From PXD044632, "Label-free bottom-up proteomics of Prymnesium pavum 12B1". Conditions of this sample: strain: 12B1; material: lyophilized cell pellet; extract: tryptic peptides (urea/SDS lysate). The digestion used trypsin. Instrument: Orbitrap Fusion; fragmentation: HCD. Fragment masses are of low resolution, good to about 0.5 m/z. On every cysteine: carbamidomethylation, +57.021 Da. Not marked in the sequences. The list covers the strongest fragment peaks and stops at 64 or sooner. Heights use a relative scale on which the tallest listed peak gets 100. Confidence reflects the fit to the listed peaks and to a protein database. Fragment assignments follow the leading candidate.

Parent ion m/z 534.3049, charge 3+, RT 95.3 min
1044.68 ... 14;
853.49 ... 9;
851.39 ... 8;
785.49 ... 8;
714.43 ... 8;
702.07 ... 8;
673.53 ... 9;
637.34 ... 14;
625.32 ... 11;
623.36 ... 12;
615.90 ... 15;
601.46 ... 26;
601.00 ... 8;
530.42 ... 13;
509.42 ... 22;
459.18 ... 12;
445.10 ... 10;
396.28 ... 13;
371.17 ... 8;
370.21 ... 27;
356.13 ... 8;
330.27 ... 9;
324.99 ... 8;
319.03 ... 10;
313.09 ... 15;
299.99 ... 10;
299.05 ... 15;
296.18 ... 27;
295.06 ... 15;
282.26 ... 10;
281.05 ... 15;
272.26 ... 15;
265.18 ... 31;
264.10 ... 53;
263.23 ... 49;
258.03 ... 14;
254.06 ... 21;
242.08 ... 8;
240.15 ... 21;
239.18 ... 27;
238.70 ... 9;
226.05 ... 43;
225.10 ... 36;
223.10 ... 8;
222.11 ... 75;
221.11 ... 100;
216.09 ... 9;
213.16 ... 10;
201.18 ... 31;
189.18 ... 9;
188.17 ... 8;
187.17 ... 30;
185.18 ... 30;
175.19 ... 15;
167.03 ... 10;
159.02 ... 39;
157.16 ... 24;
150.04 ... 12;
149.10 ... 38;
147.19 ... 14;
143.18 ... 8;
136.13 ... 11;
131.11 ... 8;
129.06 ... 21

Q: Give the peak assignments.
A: [(147.19, "y1"), (459.18, "y4"), (530.42, "y5"), (601.46, "y6"), (714.43, "y7"), (785.49, "y8"), (1044.68, "y10"), (615.90, "y12²⁺"), (159.02, "b2"), (272.26, "b3"), (131.11, "a2")]

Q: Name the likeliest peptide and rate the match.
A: ASLVSVMQAIAAPSKK, secure

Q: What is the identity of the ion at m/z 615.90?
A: What appears at m/z 615.90 is y12²⁺, namely the last 12 residues (SVMQAIAAPSKK), charge 2+.

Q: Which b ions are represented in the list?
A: b2 and b3.

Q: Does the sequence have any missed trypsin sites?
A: 1: after K15.